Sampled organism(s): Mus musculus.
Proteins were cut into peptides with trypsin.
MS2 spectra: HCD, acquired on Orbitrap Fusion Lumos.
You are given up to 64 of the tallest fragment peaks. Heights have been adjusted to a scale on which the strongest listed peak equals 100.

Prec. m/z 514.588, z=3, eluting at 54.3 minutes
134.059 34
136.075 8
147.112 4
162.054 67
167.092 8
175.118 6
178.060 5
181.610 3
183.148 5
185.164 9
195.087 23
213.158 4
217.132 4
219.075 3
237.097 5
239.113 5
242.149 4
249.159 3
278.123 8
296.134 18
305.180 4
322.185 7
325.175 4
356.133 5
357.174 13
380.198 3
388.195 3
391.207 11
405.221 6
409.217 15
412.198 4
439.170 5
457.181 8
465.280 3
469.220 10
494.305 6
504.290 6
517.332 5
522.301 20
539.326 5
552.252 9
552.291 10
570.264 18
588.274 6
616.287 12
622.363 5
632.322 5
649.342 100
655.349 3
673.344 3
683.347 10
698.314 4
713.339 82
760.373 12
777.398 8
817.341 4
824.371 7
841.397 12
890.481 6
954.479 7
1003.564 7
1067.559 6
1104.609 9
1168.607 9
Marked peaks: 175.118 y1 +R, 322.185 y2 +F, 469.220 y3 +M(ox), 616.287 y4 +F, 713.339 y5 +P, 357.174 y5^2+, 841.397 y6 +Q, 954.479 y7 +I, 1067.559 y8 +L, 1168.607 y9 +T, 588.274 b5, 405.221 y3-CH4SO, 552.291 y4-CH4SO, 649.342 y5-CH4SO, 325.175 y5-CH4SO^2+, 777.398 y6-CH4SO, 824.371 y6-NH3, 890.481 y7-CH4SO, 1003.564 y8-CH4SO, 1104.609 y9-CH4SO, 356.133 b3-H2O, 457.181 b4-H2O, 570.264 b5-H2O, 683.347 b6-H2O, 136.075 Y immonium
Interpretation: YGH(ox)TLIQPFM(ox)FR
Probability: 70%
Competing matches: -